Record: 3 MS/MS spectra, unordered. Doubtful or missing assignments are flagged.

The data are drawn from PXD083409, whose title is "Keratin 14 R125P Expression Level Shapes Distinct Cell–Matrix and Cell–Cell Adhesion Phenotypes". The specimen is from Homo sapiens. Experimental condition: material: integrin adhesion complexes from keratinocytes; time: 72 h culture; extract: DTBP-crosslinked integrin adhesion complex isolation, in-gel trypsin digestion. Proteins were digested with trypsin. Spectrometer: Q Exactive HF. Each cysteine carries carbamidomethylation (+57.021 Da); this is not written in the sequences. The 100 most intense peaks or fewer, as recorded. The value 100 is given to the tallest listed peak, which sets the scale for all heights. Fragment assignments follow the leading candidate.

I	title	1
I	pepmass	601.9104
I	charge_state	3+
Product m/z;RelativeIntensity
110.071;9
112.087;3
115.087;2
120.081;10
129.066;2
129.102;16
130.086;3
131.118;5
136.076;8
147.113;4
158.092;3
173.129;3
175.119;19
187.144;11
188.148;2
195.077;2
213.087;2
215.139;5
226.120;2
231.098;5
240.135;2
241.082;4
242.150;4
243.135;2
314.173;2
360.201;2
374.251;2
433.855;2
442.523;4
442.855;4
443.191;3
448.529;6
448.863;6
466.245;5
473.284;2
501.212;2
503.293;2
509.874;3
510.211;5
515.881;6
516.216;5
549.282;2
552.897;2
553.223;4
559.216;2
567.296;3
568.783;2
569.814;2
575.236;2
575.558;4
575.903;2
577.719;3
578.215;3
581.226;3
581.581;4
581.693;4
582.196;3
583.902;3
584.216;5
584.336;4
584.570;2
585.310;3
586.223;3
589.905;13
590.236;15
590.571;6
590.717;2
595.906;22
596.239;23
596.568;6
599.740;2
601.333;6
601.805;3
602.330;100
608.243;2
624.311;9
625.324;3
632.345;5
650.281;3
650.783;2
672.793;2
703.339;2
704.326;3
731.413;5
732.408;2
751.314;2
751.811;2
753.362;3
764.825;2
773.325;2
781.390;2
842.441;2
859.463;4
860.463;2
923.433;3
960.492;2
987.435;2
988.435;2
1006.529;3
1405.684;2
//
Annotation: -
Top candidate: unassigned

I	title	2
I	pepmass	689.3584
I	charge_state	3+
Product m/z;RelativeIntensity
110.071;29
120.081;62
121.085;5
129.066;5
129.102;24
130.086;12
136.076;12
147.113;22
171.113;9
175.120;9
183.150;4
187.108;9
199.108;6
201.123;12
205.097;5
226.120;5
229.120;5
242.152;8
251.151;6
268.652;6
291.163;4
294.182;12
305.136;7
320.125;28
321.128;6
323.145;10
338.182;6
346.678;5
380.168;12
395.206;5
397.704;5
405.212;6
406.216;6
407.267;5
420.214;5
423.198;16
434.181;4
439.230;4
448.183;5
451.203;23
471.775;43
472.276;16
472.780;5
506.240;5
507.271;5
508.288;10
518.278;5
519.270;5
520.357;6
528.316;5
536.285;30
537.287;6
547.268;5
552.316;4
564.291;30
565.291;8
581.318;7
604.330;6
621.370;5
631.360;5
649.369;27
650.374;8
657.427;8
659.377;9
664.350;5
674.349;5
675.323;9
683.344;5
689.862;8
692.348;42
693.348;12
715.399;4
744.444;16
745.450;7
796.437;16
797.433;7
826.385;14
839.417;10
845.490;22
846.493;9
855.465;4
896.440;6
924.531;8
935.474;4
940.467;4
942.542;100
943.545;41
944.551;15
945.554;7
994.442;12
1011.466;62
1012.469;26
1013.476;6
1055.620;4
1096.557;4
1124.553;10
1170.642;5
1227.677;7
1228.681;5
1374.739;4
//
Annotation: 147.113 y1 +K, 294.182 y2 +F, 407.267 y3 +L, 520.357 y4 +L, 744.444 y6 +SH, 845.490 y7 +T, 942.542 y8 +P, 471.775 y8(2+), 1055.620 y9 +I, 528.316 y9(2+), 1170.642 y10 +D, 1227.677 y11 +G, 1374.739 y12 +F, 323.145 b3 +ANH, 380.168 b4 +G, 451.203 b5 +A, 564.291 b6 +L, 692.348 b7 +Q, 346.678 b7(2+), 839.417 b8 +F, 420.214 b8(2+), 896.440 b9 +G, 1011.466 b10 +D, 506.240 b10(2+), 1124.553 b11 +I, 129.102 y1-H2O, 130.086 y1-NH3, 924.531 y8-H2O, 305.136 b3-H2O, 434.181 b5-NH3, 547.268 b6-NH3, 675.323 b7-NH3, 994.442 b10-NH3, 664.350 a7, 1096.557 a11, 129.066 internal GA, 171.113 internal PT-CO, 199.108 internal PT, 201.123 internal DI-CO, 205.097 internal FG, 229.120 internal DI, 242.152 internal LQ, 251.151 internal HL, 320.125 internal FGD, 338.182 internal SHL, 423.198 internal PTSH, 439.230 internal TSHL, 448.183 internal QFGD, 536.285 internal PTSHL, 649.369 internal PTSHLL, 110.071 immonium H, 120.081 immonium F, 121.085 immonium F isotope, 321.128 internal FGD isotope, 472.276 y8(2+) isotope, 472.780 y8(2+) 2nd isotope, 537.287 internal PTSHL isotope, 565.291 b6 isotope, 650.374 internal PTSHLL isotope, 693.348 b7 isotope, 745.450 y6 isotope, 846.493 y7 isotope, 943.545 y8 isotope, 944.551 y8 2nd isotope, 945.554 y8 3rd isotope, 1012.469 b10 isotope, 1013.476 b10 2nd isotope, 1228.681 y11 isotope
Top candidate: ANHGALQFGDIPTSHLLFK (highly likely, 90%)
Error: -10.2 ppm
Bonds covered: 15 of 18
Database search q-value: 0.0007

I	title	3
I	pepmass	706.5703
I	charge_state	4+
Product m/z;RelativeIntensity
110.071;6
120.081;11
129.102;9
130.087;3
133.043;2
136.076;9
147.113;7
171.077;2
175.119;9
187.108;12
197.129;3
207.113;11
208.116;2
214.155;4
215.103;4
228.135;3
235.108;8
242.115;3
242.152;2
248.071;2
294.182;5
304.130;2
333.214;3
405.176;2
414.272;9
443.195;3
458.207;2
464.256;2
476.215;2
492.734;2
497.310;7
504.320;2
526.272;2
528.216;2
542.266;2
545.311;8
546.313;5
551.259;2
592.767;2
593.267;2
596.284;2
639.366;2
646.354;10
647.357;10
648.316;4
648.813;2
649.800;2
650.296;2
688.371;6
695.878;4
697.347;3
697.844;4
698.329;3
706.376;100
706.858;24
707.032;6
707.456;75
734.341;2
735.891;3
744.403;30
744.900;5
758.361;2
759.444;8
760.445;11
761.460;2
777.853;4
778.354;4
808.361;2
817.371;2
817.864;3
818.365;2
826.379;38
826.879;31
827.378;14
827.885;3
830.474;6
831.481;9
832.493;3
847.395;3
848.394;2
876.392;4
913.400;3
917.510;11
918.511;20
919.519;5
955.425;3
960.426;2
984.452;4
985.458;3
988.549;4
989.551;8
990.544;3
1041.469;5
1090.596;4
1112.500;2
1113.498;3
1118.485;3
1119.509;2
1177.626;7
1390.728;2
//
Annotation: 175.119 y1 +R, 648.316 y10(2+), 734.341 y12(2+) +GD, 777.853 y13(2+) +S, 826.379 y14(2+) +P, 551.259 y14(3+), 242.152 b2 +QI, 758.361 y6-H2O, 817.371 y14-H2O(2+), 817.864 y14-NH3(2+), 214.155 a2, 120.081 immonium F, 648.813 y10(2+) isotope, 778.354 y13(2+) isotope, 818.365 y14-NH3(2+) isotope, 826.879 y14(2+) isotope, 827.378 y14(2+) 2nd isotope, 827.885 y14(2+) 3rd isotope
Top candidate: QISGTDGEGNNVPSGDFSREW(+15.99)AEAQR (less likely, 35%); something unlisted (more likely than not, 65%)